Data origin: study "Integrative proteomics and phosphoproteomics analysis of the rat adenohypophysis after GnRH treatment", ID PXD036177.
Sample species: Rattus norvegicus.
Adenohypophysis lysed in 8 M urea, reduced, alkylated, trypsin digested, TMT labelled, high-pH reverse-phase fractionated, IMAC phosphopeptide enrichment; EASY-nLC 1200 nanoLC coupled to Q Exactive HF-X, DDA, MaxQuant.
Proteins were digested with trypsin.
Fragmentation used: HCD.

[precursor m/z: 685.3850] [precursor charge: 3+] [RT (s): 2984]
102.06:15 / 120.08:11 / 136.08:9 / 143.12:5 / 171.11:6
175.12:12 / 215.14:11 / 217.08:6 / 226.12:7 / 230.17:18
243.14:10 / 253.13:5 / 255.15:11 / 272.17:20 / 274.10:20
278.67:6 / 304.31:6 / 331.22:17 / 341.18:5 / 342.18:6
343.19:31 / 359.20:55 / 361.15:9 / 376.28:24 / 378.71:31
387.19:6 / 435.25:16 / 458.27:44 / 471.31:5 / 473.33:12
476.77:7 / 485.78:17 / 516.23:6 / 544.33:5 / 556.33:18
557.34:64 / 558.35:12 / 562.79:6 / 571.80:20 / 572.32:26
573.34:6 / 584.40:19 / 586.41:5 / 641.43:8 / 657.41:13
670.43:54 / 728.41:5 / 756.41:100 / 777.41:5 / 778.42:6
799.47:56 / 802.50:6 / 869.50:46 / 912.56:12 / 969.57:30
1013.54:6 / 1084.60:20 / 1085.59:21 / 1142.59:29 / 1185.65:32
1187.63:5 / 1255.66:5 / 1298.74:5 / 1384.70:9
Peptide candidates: {"(tmt)-TPQEAITDGLEIVVSPR": "confident"}
Modifications: a TMT 6/10/11-plex tag on the N-terminus; Precursor mass error: +3.6 ppm; Matched intensity: 66%; Bonds covered: 14 of 16; Protein's organism: Rattus norvegicus
Marked peaks:
ion	m/z
imm(E)	102.06
GL-28 internal	143.12
GL internal	171.11
y1	175.12
IT internal	215.14
TD internal	217.08
PQ internal	226.12
whole tag	230.17
LE internal	243.14
y2-17	255.15
y2	272.17
TDG internal	274.10
b1	331.22
y3-17	342.18
y3	359.20
ITDG internal	387.19
y4	458.27
b3	556.33
y5	557.34
y6	670.43
a5	728.41
b5	756.41
y7	799.47
b6	869.50
y8	912.56
y9	969.57
y10	1084.60
b9	1142.59
y11	1185.65
y12	1298.74